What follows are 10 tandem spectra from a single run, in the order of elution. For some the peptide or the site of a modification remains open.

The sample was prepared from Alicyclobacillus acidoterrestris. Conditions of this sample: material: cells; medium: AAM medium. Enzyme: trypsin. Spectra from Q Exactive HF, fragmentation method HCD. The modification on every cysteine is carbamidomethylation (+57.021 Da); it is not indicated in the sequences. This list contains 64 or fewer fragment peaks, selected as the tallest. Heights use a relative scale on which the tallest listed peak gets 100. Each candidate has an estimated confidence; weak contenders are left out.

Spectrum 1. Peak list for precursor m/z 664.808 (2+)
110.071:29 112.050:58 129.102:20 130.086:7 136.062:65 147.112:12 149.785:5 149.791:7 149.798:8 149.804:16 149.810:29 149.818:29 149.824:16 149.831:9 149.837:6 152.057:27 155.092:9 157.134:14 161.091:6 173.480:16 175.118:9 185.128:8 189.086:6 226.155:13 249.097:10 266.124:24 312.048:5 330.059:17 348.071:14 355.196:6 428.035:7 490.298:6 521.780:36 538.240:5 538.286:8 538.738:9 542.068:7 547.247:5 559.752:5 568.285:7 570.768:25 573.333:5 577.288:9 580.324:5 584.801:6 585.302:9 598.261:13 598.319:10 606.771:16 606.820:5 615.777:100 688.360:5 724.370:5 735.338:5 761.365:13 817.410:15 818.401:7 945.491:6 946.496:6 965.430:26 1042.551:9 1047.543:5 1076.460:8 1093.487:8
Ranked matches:
1. TSPKEDT(ph)ITTR, moderate, 80%
2. TSPKEDTIT(ph)TR, very weak, 5%
The peaks do not settle the modification site.
Ion assignments, taking the likeliest candidate:
- 175.118: y1
- 490.298: y4
- 570.768: y9++
- 189.086: b2
- 573.333: y5-H3PO4
- 688.360: y6-H3PO4
- 817.410: y7-H3PO4
- 945.491: y8-H3PO4
- 1042.551: y9-H3PO4
- 521.780: y9-H3PO4++
- 161.091: a2
- 946.496: y8-H3PO4 M+1

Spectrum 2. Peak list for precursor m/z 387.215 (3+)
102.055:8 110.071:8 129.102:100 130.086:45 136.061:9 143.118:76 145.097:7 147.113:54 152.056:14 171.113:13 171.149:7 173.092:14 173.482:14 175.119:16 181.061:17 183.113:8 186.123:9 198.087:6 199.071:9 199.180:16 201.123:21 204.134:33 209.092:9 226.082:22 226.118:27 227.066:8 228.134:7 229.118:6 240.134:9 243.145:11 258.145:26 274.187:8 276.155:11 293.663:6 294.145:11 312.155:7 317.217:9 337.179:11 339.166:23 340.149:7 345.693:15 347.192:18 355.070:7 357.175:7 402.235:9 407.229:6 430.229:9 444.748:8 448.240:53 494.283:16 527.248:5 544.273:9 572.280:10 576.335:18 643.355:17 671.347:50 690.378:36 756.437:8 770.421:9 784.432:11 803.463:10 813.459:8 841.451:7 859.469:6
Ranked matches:
1. QDLINKTAEK, very strong, 99%
Ion assignments:
- 147.113: y1
- 276.155: y2
- 347.192: y3
- 448.240: y4
- 576.335: y5
- 690.378: y6
- 345.693: y6++
- 803.463: y7
- 402.235: y7++
- 357.175: b3
- 407.229: b7++
- 129.102: y1-H2O
- 130.086: y1-NH3
- 258.145: y2-H2O
- 430.229: y4-H2O
- 337.179: y6-NH3++
- 226.082: b2-H2O
- 227.066: b2-NH3
- 339.166: b3-H2O
- 340.149: b3-NH3
- 102.055: imm. E

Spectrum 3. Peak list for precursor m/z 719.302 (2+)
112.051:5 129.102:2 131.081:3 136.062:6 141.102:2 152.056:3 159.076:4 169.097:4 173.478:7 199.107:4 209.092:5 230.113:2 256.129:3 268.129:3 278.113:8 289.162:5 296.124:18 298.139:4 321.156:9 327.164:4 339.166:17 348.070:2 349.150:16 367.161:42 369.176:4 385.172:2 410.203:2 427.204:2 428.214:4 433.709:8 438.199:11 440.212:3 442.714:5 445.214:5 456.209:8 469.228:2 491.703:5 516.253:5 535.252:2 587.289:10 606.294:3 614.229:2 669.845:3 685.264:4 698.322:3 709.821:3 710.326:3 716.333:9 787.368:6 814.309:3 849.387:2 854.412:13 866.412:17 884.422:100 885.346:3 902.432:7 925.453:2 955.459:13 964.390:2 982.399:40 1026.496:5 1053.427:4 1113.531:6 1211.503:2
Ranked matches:
1. EPSAAPAEAASS(ph)NR, moderate, 70%
2. EPSAAPAEAAS(ph)SNR, very weak, 30%
The peaks do not settle the modification site.
Ion assignments, taking the likeliest candidate:
- 289.162: y2
- 614.229: y5
- 685.264: y6
- 814.309: y7
- 885.346: y8
- 982.399: y9
- 491.703: y9++
- 1053.427: y10
- 1211.503: y12
- 385.172: b4
- 456.209: b5
- 445.214: y4-H3PO4
- 516.253: y5-H3PO4
- 587.289: y6-H3PO4
- 716.333: y7-H3PO4
- 787.368: y8-H3PO4
- 884.422: y9-H3PO4
- 964.390: y9-H2O
- 442.714: y9-H3PO4++
- 955.459: y10-H3PO4
- 1026.496: y11-H3PO4
- 1113.531: y12-H3PO4
- 209.092: b2-H2O
- 296.124: b3-H2O
- 367.161: b4-H2O
- 438.199: b5-H2O
- 535.252: b6-H2O
- 606.294: b7-H2O
- 199.107: a2
- 428.214: a5
- 131.081: int. SA-CO
- 141.102: int. AP-CO
- 159.076: int. SA
- 169.097: int. AP
- 230.113: int. SAA
- 256.129: int. PSA
- 298.139: int. PAE
- 327.164: int. PSAA
- 369.176: int. APAE
- 440.212: int. PAEAA

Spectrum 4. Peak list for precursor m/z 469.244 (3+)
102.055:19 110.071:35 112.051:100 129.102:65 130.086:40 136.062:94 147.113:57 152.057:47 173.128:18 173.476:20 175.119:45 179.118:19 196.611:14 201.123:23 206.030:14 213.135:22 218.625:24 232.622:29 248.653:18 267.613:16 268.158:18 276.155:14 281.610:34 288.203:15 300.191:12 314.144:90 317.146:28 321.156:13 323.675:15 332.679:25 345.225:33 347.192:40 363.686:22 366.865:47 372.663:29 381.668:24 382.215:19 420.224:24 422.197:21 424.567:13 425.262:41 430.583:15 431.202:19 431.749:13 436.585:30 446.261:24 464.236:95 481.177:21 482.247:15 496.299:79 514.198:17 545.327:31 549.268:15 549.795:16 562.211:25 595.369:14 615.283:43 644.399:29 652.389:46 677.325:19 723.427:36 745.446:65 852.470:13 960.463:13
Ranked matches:
1. RT(ph)SHVTVVVAEK, weak, 60%
2. RTS(ph)HVTVVVAEK, very weak, 35%
The peaks do not settle the modification site.
Ion assignments, taking the likeliest candidate:
- 147.113: y1
- 276.155: y2
- 347.192: y3
- 446.261: y4
- 545.327: y5
- 644.399: y6
- 745.446: y7
- 562.211: b4
- 281.610: b4++
- 381.668: b6++
- 431.202: b7++
- 960.463: b8
- 129.102: y1-H2O
- 130.086: y1-NH3
- 464.236: b4-H3PO4
- 232.622: b4-H3PO4++
- 332.679: b6-H3PO4++
- 372.663: b6-H2O++
- 382.215: b7-H3PO4++
- 422.197: b7-H2O++
- 431.749: b8-H3PO4++
- 436.585: precursor-H3PO4+++
- 300.191: int. VTV
- 102.055: imm. E
- 110.071: imm. H

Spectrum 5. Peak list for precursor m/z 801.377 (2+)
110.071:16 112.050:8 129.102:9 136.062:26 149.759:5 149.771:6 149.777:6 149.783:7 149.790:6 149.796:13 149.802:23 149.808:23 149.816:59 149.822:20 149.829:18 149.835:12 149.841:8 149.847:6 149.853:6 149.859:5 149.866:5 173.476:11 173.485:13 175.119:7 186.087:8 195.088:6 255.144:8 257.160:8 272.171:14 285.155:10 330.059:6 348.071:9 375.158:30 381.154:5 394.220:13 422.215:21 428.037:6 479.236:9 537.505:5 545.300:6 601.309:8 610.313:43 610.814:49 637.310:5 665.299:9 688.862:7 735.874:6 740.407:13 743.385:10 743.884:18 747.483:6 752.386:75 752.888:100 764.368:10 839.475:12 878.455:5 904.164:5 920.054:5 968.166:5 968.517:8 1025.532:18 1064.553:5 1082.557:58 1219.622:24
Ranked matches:
1. GAGVHGGEVISQGT(ph)PR, moderate, 65%
2. GAGVHGGEVIS(ph)QGTPR, very weak, 30%
The peaks do not settle the modification site.
Ion assignments, taking the likeliest candidate:
- 175.119: y1
- 272.171: y2
- 186.087: b3
- 285.155: b4
- 422.215: b5
- 479.236: b6
- 665.299: b8
- 764.368: b9
- 255.144: y2-NH3
- 740.407: y7-H3PO4
- 839.475: y8-H3PO4
- 968.517: y9-H3PO4
- 1025.532: y10-H3PO4
- 1082.557: y11-H3PO4
- 1219.622: y12-H3PO4
- 610.313: y12-H3PO4++
- 257.160: a4
- 394.220: a5
- 752.386: precursor-H3PO4++
- 381.154: int. HGGE
- 110.071: imm. H
- 610.814: y12-H3PO4++ M+1
- 752.888: precursor-H3PO4++ M+1

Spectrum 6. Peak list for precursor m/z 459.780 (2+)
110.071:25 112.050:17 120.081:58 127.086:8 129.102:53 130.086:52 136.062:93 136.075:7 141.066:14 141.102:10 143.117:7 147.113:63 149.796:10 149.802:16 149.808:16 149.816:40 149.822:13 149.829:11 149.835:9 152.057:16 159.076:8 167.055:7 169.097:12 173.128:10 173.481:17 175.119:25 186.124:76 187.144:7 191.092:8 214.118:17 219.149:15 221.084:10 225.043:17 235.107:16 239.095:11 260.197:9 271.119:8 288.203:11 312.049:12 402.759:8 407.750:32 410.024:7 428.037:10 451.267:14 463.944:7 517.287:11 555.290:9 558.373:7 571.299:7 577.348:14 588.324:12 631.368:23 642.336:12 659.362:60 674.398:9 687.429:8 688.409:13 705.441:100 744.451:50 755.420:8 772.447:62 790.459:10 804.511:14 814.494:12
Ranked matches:
1. NVFRAALK, very strong, 99%
Ion assignments:
- 147.113: y1
- 260.197: y2
- 558.373: y5
- 705.441: y6
- 804.511: y7
- 402.759: y7++
- 214.118: b2
- 517.287: b4
- 588.324: b5
- 659.362: b6
- 772.447: b7
- 129.102: y1-H2O
- 130.086: y1-NH3
- 688.409: y6-NH3
- 571.299: b5-NH3
- 642.336: b6-NH3
- 755.420: b7-NH3
- 186.124: a2
- 631.368: a6
- 744.451: a7
- 451.267: precursor-NH3++
- 120.081: imm. F

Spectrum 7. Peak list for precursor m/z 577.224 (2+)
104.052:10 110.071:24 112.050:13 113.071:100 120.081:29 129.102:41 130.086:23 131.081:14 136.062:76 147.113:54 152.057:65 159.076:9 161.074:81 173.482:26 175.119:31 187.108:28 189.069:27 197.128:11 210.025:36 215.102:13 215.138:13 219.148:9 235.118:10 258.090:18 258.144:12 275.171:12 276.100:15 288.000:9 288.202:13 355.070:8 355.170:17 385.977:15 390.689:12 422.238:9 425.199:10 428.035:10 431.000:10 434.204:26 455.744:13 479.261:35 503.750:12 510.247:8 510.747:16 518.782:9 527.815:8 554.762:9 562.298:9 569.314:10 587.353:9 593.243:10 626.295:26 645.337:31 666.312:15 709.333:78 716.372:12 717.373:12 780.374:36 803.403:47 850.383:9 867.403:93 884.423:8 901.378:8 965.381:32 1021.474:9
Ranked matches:
1. GMSAT(ph)M(ox)GFQK, very strong, 99%
Ion assignments:
- 147.113: y1
- 275.171: y2
- 422.238: y3
- 479.261: y4
- 626.295: y5
- 965.381: y8
- 189.069: b2
- 276.100: b3
- 129.102: y1-H2O
- 130.086: y1-NH3
- 258.144: y2-NH3
- 562.298: y5-CH4SO
- 709.333: y6-H3PO4
- 355.170: y6-H3PO4++
- 780.374: y7-H3PO4
- 390.689: y7-H3PO4++
- 867.403: y8-H3PO4
- 901.378: y8-CH4SO
- 434.204: y8-H3PO4++
- 258.090: b3-H2O
- 161.074: a2
- 131.081: int. SA-CO
- 159.076: int. SA
- 104.052: imm. M
- 120.081: imm. F

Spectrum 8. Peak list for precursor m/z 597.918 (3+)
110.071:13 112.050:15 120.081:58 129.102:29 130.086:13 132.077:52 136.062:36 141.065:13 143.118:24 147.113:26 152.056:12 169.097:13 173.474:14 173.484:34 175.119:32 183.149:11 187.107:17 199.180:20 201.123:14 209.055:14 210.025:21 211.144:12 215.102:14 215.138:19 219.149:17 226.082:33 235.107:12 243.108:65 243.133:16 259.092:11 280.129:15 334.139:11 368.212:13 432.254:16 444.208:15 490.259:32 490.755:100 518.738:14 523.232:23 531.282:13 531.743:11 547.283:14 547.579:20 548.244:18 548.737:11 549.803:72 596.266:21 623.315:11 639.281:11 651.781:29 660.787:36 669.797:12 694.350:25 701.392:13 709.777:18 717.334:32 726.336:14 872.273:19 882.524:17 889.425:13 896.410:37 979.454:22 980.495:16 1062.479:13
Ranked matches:
1. NQIEETT(ph)SDFDREK, weak, 60%
2. NQIEET(ph)TSDFDREK, very weak, 35%
The peaks do not settle the modification site.
Ion assignments, taking the likeliest candidate:
- 147.113: y1
- 432.254: y3
- 547.283: y4
- 694.350: y5
- 896.410: y7
- 243.108: b2
- 129.102: y1-H2O
- 130.086: y1-NH3
- 979.454: y8-H3PO4
- 669.797: y11-H3PO4++
- 709.777: y11-H2O++
- 726.336: y12-H3PO4++
- 226.082: b2-NH3
- 596.266: b5-H2O
- 548.244: int. FDRE
- 120.081: imm. F

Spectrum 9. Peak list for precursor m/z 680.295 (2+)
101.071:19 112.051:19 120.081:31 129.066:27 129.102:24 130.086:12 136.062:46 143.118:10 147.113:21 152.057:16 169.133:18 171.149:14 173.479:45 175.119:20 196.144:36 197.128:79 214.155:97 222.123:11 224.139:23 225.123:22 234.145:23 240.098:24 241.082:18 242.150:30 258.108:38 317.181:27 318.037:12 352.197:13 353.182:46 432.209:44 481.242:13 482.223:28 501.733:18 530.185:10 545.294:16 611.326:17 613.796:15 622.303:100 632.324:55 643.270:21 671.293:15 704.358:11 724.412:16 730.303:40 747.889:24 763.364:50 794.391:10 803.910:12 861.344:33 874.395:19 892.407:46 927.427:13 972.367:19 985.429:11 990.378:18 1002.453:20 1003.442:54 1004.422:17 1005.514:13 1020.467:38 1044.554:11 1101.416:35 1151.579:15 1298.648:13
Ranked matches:
1. QIQEMSLDT(ph)SK, strong, 90%
2. QIQEMSLDTS(ph)K, very weak, 10%
The peaks do not settle the modification site.
Ion assignments, taking the likeliest candidate:
- 147.113: y1
- 234.145: y2
- 530.185: y4
- 643.270: y5
- 730.303: y6
- 861.344: y7
- 990.378: y8
- 242.150: b2
- 129.102: y1-H2O
- 130.086: y1-NH3
- 317.181: y3-H3PO4
- 432.209: y4-H3PO4
- 545.294: y5-H3PO4
- 632.324: y6-H3PO4
- 763.364: y7-H3PO4
- 892.407: y8-H3PO4
- 972.367: y8-H2O
- 1020.467: y9-H3PO4
- 1101.416: y9-NH3
- 224.139: b2-H2O
- 225.123: b2-NH3
- 352.197: b3-H2O
- 353.182: b3-NH3
- 481.242: b4-H2O
- 482.223: b4-NH3
- 927.427: b8-H2O
- 101.071: a1
- 214.155: a2
- 671.293: precursor-H2O++
- 240.098: int. QE-H2O
- 258.108: int. QE

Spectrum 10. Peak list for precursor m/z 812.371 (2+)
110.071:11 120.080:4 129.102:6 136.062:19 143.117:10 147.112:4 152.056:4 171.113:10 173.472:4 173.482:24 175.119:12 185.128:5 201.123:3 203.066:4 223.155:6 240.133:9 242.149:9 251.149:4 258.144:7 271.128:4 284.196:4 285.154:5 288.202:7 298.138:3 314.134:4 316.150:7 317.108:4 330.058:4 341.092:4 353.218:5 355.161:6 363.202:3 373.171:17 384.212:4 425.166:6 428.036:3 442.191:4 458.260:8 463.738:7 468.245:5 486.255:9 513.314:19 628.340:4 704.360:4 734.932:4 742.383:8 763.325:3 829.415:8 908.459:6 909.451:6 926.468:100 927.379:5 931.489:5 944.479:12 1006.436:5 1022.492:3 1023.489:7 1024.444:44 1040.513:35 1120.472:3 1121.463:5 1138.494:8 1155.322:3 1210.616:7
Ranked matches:
1. SDLGLNPSNDGS(ph)VIR, very strong, 99%
Ion assignments:
- 175.119: y1
- 288.202: y2
- 1024.444: y9
- 1138.494: y10
- 203.066: b2
- 316.150: b3
- 373.171: b4
- 486.255: b5
- 513.314: y5-H3PO4
- 628.340: y6-H3PO4
- 742.383: y7-H3PO4
- 829.415: y8-H3PO4
- 926.468: y9-H3PO4
- 1006.436: y9-H2O
- 463.738: y9-H3PO4++
- 1040.513: y10-H3PO4
- 1120.472: y10-H2O
- 1121.463: y10-NH3
- 1210.616: y12-H3PO4
- 298.138: b3-H2O
- 355.161: b4-H2O
- 468.245: b5-H2O
- 458.260: a5
- 143.117: int. LG-CO
- 171.113: int. LG
- 284.196: int. LGL
- 285.154: int. GLN
- 317.108: int. SND